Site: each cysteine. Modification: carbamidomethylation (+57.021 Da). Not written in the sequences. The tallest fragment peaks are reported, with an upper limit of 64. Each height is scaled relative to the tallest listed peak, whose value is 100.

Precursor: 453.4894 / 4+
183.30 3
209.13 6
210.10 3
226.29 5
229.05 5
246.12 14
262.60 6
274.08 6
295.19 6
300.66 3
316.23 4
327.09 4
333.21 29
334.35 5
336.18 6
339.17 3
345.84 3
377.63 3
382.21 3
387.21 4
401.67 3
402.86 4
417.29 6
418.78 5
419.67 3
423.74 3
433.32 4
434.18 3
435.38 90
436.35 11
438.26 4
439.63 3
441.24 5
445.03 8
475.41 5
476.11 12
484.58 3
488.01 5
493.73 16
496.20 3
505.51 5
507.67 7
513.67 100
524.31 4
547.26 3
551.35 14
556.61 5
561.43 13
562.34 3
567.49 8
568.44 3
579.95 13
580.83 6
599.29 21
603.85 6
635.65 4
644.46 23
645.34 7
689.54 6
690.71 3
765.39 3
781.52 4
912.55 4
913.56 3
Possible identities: {"CLIHEGAMPIKVEWK": "99%"}
Modified residues: only the fixed ones | Molecular formula: C82H131N21O21S2 | Monoisotopic mass: 1809.9270 Da | Protein: Basement membrane-specific heparan sulfate proteoglycan core protein (Hspg2, Q05793) | Organism: Mus musculus | Observed mass: 1809.928 Da | Order not shown by the fragments: C1-L2, I3-H4, G6-A7, P9-I10, V12-E13, W14-K15
Peak identities: {"513.67": "y13+++", "333.21": "y2+", "644.46": "y11++", "493.73": "b13+++", "551.35": "y9++ or y14+++", "246.12": "a2+", "579.95": "y10++", "561.43": "y4+", "689.54": "y5+", "274.08": "b2+", "781.52": "b7+", "912.55": "b8+", "524.31": "b4+", "562.34": "y4+ 13C", "913.56": "b8+ 13C", "690.71": "y5+ 13C"}

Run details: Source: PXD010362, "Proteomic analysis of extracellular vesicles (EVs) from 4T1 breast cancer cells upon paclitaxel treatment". The sample comes from Mus musculus. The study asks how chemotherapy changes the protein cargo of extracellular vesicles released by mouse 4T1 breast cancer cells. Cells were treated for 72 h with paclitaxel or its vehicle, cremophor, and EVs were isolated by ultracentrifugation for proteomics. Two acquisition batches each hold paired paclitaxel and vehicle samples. Conditions of this sample: strain: 4T1; material: extracellular vesicles; treatment: vehicle (cremophor); time: 72 h; medium: EV-depleted medium with 5% FBS. Measured on LTQ Orbitrap Elite. Fragment m/z values are accurate only to about 0.5.